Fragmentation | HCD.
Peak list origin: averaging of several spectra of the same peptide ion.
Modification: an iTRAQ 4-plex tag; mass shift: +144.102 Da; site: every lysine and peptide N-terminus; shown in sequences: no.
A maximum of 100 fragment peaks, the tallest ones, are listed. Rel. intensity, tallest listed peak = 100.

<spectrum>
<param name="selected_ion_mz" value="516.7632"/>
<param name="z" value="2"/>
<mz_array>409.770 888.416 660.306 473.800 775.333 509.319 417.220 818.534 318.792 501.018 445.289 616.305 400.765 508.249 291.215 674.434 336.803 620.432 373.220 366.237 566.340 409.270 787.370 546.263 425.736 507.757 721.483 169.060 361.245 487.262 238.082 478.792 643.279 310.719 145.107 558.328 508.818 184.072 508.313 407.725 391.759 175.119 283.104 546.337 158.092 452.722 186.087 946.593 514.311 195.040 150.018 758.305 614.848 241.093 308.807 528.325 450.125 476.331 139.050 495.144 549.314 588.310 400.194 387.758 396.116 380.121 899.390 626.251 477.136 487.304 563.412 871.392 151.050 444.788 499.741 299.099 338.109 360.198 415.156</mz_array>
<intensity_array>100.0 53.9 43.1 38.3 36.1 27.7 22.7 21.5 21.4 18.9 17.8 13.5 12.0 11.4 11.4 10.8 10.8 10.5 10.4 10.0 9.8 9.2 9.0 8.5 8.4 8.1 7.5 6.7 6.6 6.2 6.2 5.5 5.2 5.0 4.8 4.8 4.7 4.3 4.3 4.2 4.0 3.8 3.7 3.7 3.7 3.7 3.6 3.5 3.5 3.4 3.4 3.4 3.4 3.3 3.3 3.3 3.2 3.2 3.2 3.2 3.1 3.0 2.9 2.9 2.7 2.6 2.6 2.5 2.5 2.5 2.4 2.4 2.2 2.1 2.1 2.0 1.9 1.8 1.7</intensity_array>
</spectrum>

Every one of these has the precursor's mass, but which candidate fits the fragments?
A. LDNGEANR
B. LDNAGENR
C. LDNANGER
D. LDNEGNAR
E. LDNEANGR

D
In terms of matched b and y ions, the counts are 7 for A, 6 for B, 6 for C, 10 for D and 8 for E.

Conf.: confident
Interpreted peaks:
175.119: y1
360.198: y3
417.220: y4
546.263: y5
660.306: y6
775.333: y7
373.220: b2
487.262: b3
616.305: b4
787.370: b6
158.092: y1-17
400.194: y4-17
643.279: y6-17
758.305: y7-17
588.310: a4
507.757: precursor-18(2+)
508.249: precursor-17(2+)
415.156: int NEGN
145.107: tag ion